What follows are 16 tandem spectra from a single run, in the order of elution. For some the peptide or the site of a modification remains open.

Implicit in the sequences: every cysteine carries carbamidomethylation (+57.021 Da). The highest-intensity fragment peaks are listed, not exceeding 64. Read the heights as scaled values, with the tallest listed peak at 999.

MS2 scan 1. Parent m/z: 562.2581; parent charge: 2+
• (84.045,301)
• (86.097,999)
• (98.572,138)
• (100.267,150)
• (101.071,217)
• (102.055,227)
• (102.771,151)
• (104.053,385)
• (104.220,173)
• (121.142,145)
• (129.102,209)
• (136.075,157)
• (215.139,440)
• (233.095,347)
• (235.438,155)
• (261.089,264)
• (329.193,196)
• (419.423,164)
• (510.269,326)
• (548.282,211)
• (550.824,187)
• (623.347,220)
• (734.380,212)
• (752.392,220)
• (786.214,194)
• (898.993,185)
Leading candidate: MEEVSSQWK - fairly high, 90%
Peaks accounted for: 548.282 is y4 | 734.380 is y6 | 261.089 is b2 | 129.102 is y1-H2O | 233.095 is a2 | 84.045 is imm(E-H2O) | 101.071 is imm(Q) | 102.055 is imm(E) | 104.053 is imm(M)

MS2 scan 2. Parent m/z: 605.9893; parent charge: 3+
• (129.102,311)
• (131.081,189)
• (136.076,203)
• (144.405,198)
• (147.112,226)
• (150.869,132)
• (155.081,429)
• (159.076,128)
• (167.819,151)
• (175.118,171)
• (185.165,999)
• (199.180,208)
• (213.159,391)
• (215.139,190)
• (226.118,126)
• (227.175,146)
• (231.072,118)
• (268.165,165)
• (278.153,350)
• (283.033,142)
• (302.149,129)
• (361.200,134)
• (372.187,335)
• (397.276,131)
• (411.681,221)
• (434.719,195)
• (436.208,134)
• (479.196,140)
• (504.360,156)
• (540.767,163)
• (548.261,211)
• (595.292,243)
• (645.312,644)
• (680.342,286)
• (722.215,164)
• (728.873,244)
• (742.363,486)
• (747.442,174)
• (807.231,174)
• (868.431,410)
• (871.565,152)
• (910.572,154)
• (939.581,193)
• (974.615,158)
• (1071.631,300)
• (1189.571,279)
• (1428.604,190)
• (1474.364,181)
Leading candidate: VIFPGLPSHPQHEVMK - fairly high, 90%
Peaks accounted for: 147.112 is y1 | 278.153 is y2 | 868.431 is y7 | 434.719 is y7 2+ | 1189.571 is y10 | 595.292 is y10 2+ | 680.342 is y12 2+ | 728.873 is y13 2+ | 213.159 is b2 | 129.102 is y1-H2O | 185.165 is a2 | 268.165 is int PGL | 302.149 is int FPG

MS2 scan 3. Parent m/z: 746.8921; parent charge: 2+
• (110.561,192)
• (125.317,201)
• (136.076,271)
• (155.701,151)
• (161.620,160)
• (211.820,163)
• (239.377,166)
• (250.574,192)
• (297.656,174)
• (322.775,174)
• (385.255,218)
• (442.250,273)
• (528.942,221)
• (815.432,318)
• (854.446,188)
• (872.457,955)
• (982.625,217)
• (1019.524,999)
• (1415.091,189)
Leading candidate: VSSSIFGTNNTPLR - fairly high, 90%
Peaks accounted for: 385.255 is y3 | 815.432 is y7 | 872.457 is y8 | 1019.524 is y9 | 854.446 is y8-H2O

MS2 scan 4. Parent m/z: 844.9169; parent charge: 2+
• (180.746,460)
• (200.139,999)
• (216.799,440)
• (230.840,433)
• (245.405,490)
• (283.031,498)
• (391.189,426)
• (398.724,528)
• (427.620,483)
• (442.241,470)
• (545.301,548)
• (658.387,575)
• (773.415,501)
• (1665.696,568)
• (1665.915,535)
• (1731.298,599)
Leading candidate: QVTDCQLADLNNIGK - low, 60%
Peaks accounted for: 545.301 is y5 | 658.387 is y6 | 773.415 is y7 | 200.139 is a2

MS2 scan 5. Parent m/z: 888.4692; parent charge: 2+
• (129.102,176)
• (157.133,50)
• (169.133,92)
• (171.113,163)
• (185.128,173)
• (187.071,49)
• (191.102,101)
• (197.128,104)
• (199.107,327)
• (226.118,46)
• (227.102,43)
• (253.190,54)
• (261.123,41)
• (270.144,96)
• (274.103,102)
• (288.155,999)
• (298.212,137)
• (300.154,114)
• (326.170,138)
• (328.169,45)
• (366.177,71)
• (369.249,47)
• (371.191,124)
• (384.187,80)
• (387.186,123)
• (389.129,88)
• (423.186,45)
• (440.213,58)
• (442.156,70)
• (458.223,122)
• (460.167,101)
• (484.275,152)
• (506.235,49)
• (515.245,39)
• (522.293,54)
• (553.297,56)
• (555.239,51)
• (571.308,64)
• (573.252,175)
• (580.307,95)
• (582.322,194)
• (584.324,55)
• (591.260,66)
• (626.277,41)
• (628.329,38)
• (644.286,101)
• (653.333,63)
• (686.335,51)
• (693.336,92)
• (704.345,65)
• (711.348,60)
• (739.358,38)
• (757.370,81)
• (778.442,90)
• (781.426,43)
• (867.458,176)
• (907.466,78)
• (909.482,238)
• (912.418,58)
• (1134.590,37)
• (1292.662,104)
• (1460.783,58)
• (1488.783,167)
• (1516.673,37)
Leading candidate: GAKPEVPVMPQGTPVPTA - fairly high, 90%
Peaks accounted for: 191.102 is y2 | 288.155 is y3 | 484.275 is y5 | 867.458 is y9 | 582.322 is b6 | 778.442 is b8 | 909.482 is b9 | 1134.590 is b11 | 1292.662 is b13 | 1488.783 is b15 | 270.144 is y3-H2O | 1460.783 is a15 | 326.170 is int PEV | 328.169 is int PVM | 384.187 is int PQGT | 522.293 is int PEVPV | 580.307 is int PQGTPV | 653.333 is int PEVPVM

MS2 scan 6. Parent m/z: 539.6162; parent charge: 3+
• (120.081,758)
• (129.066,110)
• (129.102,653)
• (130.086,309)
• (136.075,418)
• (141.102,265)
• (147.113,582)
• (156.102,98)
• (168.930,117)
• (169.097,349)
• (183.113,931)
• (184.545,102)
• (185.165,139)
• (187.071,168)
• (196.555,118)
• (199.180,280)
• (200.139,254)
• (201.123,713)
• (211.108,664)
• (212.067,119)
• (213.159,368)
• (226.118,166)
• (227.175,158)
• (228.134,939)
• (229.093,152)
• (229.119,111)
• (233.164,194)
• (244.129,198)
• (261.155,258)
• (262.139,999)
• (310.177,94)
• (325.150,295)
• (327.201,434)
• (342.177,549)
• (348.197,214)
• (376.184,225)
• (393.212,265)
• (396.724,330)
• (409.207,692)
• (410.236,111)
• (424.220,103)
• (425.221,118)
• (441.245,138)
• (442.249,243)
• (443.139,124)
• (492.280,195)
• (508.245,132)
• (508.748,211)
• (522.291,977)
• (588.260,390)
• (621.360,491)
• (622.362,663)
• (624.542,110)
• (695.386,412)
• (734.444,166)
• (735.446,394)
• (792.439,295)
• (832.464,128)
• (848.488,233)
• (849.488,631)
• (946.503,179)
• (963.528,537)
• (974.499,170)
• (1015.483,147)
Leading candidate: EVLLFPAMKPDDNK - fairly high, 90%
Peaks accounted for: 147.113 is y1 | 261.155 is y2 | 376.184 is y3 | 588.260 is y5 | 1015.483 is y9 | 508.245 is y9 2+ | 229.119 is b2 | 129.102 is y1-H2O | 130.086 is y1-NH3 | 244.129 is y2-NH3 | 211.108 is b2-H2O | 201.123 is a2 | 120.081 is imm(F)
Further peaks fit a co-eluting peptide: LNNLVLFDK, 2+, precursor 538.31. Ions: 228.134 is b2 | 262.139 is y2 | 342.177 is b3 | 409.207 is y3 | 522.291 is y4 | 621.360 is y5 | 734.444 is y6 | 848.488 is y7

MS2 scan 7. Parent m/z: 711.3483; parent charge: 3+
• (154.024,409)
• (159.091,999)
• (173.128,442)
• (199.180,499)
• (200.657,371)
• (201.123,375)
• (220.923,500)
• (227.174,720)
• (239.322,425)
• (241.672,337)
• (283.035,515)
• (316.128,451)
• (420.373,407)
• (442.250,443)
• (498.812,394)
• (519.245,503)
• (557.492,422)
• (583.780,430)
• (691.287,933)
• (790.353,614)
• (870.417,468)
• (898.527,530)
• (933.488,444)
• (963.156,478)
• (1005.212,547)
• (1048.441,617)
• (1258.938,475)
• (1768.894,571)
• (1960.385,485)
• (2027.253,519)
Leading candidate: VLKPNFGAAWEEVGDENEK - fairly high, 90%
Peaks accounted for: 519.245 is y4 | 691.287 is y6 | 790.353 is y7 | 1048.441 is y9 | 898.527 is b9 | 159.091 is imm(W)

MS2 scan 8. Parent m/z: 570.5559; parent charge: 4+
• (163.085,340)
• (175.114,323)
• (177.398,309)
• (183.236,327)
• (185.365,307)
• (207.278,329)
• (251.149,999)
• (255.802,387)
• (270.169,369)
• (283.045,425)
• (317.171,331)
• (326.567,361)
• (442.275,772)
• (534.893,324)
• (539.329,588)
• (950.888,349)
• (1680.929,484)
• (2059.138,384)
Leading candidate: LHPQKPMVVEPFSSYPPLGR - low, 60%
Peaks accounted for: 442.275 is y4 | 539.329 is y5 | 270.169 is y5 2+ | 251.149 is b2

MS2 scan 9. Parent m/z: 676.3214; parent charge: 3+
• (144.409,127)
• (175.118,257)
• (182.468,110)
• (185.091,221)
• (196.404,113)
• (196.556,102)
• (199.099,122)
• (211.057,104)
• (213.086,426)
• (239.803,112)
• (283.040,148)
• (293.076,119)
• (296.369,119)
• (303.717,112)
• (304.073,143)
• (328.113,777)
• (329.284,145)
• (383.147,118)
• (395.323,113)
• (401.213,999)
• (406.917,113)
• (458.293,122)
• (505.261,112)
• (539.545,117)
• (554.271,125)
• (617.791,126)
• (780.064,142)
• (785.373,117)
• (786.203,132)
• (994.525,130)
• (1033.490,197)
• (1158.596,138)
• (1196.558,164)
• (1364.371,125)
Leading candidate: DPDLPGVHYFTATPDPER - fairly high, 90%
Peaks accounted for: 175.118 is y1 | 401.213 is y3 | 785.373 is y7 | 1033.490 is y9 | 1196.558 is y10 | 213.086 is b2 | 328.113 is b3 | 185.091 is a2 | 554.271 is int PGVHY

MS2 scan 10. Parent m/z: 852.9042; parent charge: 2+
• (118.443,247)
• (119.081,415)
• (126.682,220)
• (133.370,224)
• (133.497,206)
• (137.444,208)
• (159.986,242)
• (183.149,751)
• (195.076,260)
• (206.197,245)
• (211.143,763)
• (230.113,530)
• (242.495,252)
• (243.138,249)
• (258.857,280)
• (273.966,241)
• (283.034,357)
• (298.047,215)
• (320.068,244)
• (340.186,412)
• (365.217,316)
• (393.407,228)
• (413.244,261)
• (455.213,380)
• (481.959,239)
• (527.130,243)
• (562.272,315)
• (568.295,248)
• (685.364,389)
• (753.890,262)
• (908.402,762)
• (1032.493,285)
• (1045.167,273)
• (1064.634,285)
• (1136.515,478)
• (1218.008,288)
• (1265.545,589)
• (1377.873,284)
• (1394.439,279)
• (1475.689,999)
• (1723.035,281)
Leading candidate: TQPLEDISCVSWNR - fairly high, 90%
Peaks accounted for: 562.272 is y4 | 908.402 is y7 | 1136.515 is y9 | 1265.545 is y10 | 1475.689 is y12 | 230.113 is b2 | 340.186 is int PLE | 455.213 is int PLED | 568.295 is int PLEDI

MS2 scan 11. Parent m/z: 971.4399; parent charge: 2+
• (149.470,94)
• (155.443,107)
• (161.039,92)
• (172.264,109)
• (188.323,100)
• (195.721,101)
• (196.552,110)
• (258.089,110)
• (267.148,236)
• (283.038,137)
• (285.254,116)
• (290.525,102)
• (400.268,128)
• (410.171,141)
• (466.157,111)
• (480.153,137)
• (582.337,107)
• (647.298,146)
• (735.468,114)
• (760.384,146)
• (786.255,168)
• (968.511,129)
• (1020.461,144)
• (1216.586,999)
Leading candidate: FFDGCVPVMELQQEDK - fairly high, 90%
Peaks accounted for: 647.298 is y5 | 760.384 is y6 | 1020.461 is y8 | 1216.586 is y10 | 410.171 is b3 | 267.148 is a2 | 480.153 is int FDGC

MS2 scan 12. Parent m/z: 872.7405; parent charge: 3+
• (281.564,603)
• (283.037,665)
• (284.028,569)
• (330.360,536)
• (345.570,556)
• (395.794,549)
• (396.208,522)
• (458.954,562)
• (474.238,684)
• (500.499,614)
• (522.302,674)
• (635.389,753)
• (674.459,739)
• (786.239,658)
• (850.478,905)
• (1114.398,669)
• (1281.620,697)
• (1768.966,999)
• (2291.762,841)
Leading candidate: M[+15.9949]VNISEQFGPTDMGNESQIFISR - low, 60%
Peaks accounted for: 522.302 is y4 | 635.389 is y5 | 850.478 is y7 | 1281.620 is y11 | 474.238 is b4

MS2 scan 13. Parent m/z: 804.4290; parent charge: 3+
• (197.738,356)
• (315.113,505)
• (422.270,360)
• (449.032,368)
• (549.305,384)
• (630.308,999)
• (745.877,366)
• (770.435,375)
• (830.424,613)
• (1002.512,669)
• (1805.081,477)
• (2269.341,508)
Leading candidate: VACLQVVIIPCGVTASLPEQEK - low, 60%
Peaks accounted for: 630.308 is y5 | 830.424 is y7 | 1002.512 is y9 | 770.435 is b7 | 315.113 is int PCG

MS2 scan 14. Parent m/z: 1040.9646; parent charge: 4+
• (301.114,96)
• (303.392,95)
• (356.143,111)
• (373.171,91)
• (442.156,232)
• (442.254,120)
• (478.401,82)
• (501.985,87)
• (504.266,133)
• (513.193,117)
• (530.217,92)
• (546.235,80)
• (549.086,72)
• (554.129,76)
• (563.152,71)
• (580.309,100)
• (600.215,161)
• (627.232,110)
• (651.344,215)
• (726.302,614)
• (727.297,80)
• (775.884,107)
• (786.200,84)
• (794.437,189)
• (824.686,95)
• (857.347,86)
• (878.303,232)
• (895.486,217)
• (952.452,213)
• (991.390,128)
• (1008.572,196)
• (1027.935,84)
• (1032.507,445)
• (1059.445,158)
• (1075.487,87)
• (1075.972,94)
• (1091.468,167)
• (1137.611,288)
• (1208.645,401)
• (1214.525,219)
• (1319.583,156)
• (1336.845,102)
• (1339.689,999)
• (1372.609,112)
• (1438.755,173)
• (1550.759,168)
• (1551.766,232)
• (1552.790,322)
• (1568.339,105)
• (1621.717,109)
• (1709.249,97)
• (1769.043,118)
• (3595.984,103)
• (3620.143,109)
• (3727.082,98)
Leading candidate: IHTVEAWDGKDGQLPEEEDYDLSDVDLDDDLEKDEL - fairly high, 90%
Peaks accounted for: 504.266 is y4 | 1091.468 is y9 | 546.235 is y9 2+ | 1319.583 is y11 | 580.309 is b5 | 651.344 is b6 | 952.452 is b8 | 1550.759 is b14 | 775.884 is b14 2+ | 1075.487 is b19 2+ | 1214.525 is b21 2+ | 1551.766 is b14 M+1

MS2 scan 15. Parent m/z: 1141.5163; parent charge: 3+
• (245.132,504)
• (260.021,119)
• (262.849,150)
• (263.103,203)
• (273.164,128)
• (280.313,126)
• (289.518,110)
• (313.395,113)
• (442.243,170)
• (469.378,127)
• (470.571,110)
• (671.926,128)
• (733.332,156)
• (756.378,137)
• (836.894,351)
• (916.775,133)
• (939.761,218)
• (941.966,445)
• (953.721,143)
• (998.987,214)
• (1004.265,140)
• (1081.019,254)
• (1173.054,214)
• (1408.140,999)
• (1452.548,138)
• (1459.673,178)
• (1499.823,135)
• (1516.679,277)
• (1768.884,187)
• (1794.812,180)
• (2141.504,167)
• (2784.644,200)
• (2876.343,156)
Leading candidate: MLFDTPEEDANYNPLPEERPGGFAWGEGQR - low, 60%
Peaks accounted for: 836.894 is y15 2+ | 941.966 is y17 2+ | 998.987 is y18 2+ | 1173.054 is y21 2+ | 1408.140 is y25 2+ | 245.132 is b2

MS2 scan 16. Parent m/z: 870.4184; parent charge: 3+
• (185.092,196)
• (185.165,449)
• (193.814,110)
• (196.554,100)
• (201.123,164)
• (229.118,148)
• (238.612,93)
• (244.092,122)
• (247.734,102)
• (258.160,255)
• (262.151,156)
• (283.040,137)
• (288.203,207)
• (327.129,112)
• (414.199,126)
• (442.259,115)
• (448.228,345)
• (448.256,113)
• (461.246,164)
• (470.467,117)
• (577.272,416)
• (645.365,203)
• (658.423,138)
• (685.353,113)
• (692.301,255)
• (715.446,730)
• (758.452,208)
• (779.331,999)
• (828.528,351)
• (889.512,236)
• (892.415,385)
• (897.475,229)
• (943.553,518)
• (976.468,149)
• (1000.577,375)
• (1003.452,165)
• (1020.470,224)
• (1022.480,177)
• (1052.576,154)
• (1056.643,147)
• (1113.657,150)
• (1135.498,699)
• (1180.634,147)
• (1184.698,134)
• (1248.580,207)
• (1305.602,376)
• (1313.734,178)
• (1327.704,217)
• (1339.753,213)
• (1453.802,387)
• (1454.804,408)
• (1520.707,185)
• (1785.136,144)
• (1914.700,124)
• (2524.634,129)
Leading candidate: LVTTEEMTAISQGLDQISDEWSR - high, 99%
Peaks accounted for: 262.151 is y2 | 448.228 is y3 | 577.272 is y4 | 692.301 is y5 | 779.331 is y6 | 892.415 is y7 | 1020.470 is y8 | 1135.498 is y9 | 1248.580 is y10 | 1305.602 is y11 | 1520.707 is y13 | 976.468 is b9 | 1003.452 is y8-NH3 | 185.165 is a2 | 414.199 is int QGLD

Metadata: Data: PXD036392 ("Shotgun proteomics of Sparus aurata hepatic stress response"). Taxonomy: Sparus aurata. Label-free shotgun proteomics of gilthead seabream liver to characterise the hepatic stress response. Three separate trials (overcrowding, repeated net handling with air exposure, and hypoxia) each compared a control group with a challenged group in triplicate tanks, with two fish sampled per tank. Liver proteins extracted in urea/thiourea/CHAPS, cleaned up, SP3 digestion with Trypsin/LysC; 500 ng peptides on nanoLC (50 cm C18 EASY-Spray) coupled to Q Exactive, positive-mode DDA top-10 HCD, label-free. The sample: material: liver; trial: net handling; time: 45 days. The proteins underwent trypsin digestion. The mass spectrometer was Q Exactive.